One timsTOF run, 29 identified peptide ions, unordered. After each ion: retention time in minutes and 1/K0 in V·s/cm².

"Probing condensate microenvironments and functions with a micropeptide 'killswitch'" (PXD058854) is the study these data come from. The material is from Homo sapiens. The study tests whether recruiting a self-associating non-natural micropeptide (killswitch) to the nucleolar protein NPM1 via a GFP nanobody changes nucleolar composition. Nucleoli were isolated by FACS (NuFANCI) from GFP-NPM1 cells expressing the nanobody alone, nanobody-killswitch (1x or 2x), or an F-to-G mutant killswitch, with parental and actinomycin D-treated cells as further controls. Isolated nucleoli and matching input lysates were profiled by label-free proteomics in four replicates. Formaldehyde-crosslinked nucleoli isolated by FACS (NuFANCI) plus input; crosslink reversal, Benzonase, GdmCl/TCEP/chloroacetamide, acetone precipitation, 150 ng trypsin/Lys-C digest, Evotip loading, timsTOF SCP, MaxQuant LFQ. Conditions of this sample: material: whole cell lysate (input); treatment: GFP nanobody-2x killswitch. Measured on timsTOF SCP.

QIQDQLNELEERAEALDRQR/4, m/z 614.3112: 43.2 min, 1/K0 0.850
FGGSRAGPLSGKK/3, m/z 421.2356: 12.7 min, 1/K0 0.736
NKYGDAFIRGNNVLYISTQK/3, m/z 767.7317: 35.7 min, 1/K0 0.953
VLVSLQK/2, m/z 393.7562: 24.2 min, 1/K0 0.733
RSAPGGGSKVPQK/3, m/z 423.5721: 10.6 min, 1/K0 0.791
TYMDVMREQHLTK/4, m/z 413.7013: 27.1 min, 1/K0 0.746
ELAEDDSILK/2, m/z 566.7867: 28.2 min, 1/K0 0.888
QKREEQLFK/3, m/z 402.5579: 13.4 min, 1/K0 0.679
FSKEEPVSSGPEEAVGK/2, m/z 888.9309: 19.1 min, 1/K0 1.106
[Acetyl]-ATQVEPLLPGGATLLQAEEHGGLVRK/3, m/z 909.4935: 50.2 min, 1/K0 1.016
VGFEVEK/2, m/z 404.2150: 21.6 min, 1/K0 0.719
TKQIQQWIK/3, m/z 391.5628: 35.3 min, 1/K0 0.685
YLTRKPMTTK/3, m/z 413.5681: 11.6 min, 1/K0 0.732
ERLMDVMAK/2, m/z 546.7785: 25.1 min, 1/K0 0.883
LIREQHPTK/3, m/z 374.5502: 10.7 min, 1/K0 0.698
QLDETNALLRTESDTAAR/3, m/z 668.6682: 29.5 min, 1/K0 0.931
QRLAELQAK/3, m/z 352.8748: 15.2 min, 1/K0 0.705
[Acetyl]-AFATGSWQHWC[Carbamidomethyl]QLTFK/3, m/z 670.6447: 44.0 min, 1/K0 0.914
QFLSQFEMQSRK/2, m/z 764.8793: 32.6 min, 1/K0 1.067
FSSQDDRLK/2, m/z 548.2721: 13.1 min, 1/K0 0.884
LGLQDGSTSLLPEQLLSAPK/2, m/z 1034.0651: 53.3 min, 1/K0 1.217
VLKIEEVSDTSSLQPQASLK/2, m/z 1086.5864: 35.9 min, 1/K0 1.235
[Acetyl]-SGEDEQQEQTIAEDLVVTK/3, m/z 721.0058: 42.5 min, 1/K0 0.957
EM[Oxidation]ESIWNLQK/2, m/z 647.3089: 33.6 min, 1/K0 0.934
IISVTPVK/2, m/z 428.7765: 25.5 min, 1/K0 0.777
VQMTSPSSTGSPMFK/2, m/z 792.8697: 29.5 min, 1/K0 1.012
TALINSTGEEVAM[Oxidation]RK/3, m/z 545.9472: 25.6 min, 1/K0 0.836
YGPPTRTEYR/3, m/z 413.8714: 14.7 min, 1/K0 0.689
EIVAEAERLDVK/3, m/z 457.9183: 27.9 min, 1/K0 0.781